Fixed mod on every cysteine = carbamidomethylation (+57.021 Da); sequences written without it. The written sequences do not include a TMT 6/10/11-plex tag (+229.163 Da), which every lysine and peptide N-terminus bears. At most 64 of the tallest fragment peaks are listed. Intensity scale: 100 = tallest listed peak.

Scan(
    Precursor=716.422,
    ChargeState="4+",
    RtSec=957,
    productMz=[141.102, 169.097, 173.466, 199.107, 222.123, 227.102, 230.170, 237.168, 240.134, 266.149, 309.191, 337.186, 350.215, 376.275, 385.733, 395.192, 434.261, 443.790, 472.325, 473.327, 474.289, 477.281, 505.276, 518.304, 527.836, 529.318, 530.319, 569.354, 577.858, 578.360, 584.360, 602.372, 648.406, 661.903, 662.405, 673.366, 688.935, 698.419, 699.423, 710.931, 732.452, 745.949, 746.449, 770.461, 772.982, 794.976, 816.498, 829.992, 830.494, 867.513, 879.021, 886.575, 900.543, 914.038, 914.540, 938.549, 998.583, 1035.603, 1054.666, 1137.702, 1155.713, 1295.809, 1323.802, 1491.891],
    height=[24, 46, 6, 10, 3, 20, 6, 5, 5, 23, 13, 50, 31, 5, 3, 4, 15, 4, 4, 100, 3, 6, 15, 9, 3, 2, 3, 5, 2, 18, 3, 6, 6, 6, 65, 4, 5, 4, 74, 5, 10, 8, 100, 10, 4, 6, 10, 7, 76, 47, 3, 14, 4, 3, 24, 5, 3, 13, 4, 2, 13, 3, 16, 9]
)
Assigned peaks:
mz,ion
376.275,y1 +K
473.327,y2 +P
237.168,y2 2+
602.372,y3 +E
699.423,y4 +P
350.215,y4 2+
770.461,y5 +A
385.733,y5 2+
867.513,y6 +P
434.261,y6 2+
938.549,y7 +A
1035.603,y8 +P
518.304,y8 2+
529.318,b3 +EGI
886.575,b4 +K
443.790,b4 2+
1054.666,b6 +PA
527.836,b6 2+
1155.713,b7 +T
578.360,b7 2+
1323.802,b9 +PA
662.405,b9 2+
710.931,b10 2+ +P
1491.891,b11 +A
746.449,b11 2+
794.976,b12 2+ +P
830.494,b13 2+ +A
879.021,b14 2+ +P
914.540,b15 2+ +A
998.583,b17 2+ +PA
584.360,y3-H2O
1137.702,b7-H2O
569.354,b7-H2O 2+
1295.809,a9
141.102,internal PA-CO
169.097,internal PA
199.107,internal TP
227.102,internal PE
240.134,internal APA
266.149,internal PAP
337.186,internal PAPA
395.192,internal PAPE
505.276,internal PAPAPA
230.170,cleaved tag
Best hit: EGIKPATPAPAPAPAPAPAPEPK
Confidence: 99%
Modified residues: only the fixed ones
Formula: C124[13C]12H219N28[15N]3O35
Calculated mass: 2861.6624 Da
Share of listed intensity explained: 89%
From protein: Histidine biosynthesis trifunctional protein (CTHT_0060690, G0SF38)
Position in protein: 400-422
Neutral mass: 2861.659 Da

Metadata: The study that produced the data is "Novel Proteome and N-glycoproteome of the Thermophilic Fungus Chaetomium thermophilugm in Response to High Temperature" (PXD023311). organism=Thermochaetoides thermophila. The sample: strain: CGMCC 3.17990; material: mycelium; medium: CCM medium; time: 3 days growth; temperature: 30, 50 and 55 °C mixed in one TMT set; fraction: 5. Proteolysis: trypsin. Precursors were fragmented using HCD; instrument: Q Exactive Plus.